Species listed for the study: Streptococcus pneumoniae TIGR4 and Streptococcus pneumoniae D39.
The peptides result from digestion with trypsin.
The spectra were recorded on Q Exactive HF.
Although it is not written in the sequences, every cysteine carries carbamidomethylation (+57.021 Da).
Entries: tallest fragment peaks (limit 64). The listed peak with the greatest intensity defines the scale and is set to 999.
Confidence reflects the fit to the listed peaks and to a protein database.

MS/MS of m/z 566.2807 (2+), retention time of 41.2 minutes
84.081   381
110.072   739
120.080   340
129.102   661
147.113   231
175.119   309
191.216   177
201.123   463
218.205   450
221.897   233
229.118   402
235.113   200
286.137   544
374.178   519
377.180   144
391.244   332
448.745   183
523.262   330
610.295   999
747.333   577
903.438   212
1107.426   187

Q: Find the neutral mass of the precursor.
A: 1130.547 Da, calculated as (m/z − 1.00728) × 2.

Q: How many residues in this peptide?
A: Residues: 10.

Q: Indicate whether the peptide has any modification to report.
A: Nope.

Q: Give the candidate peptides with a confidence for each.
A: VEGVHSFSNR
Match confidence: near certain, 99%

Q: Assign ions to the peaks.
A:
175.119 y1
523.262 y4
610.295 y5
374.178 y6(2+)
903.438 y8
229.118 b2
286.137 b3
201.123 a2
110.072 immonium H
120.080 immonium F

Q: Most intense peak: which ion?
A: m/z 610.295 represents y5, namely the last 5 residues (SFSNR), charge 1+.

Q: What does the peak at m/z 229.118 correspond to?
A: mz=229.118; ion=b2; description=the first 2 residues (VE), charge 1+

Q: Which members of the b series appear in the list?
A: b2 and b3.

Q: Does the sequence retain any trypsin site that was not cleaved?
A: None were missed.